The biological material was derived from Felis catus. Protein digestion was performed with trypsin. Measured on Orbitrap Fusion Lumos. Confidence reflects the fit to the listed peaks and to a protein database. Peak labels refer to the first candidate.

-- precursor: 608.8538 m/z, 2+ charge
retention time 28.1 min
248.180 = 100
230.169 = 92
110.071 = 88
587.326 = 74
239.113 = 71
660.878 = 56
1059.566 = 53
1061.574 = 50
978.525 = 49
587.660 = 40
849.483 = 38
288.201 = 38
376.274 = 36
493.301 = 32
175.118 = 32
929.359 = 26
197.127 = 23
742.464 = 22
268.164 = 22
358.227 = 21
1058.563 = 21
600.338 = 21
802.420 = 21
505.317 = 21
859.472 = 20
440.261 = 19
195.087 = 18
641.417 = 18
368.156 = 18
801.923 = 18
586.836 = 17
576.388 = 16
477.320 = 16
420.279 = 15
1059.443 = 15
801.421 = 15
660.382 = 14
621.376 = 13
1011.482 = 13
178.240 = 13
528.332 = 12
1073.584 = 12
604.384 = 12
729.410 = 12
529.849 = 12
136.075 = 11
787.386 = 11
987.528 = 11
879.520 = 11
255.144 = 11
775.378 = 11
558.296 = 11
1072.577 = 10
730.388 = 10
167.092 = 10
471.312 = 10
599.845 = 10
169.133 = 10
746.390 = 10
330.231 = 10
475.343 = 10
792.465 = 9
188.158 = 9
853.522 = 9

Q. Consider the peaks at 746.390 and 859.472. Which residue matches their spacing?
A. The gap equals 113.082 and corresponds to leucine or isoleucine (L/I), which has a residue mass of 113.084.

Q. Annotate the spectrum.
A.
y1 +R: 175.118
y6: 746.390
y7 +L: 859.472
b1 +[+229.1629]-Q: 358.227
b2 +L: 471.312
b3 +G: 528.332
b4 +L: 641.417
b5 +T: 742.464
b6 +H: 879.520
b6²⁺: 440.261
a1: 330.231
parent-H2O²⁺: 599.845
parent-NH3²⁺: 600.338
immonium H: 110.071
immonium Y: 136.075
whole tag: 230.169

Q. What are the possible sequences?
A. [+229.1629]-QLGLTHYR (very strong)

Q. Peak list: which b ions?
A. b1, b2, b3, b4, b5 and b6.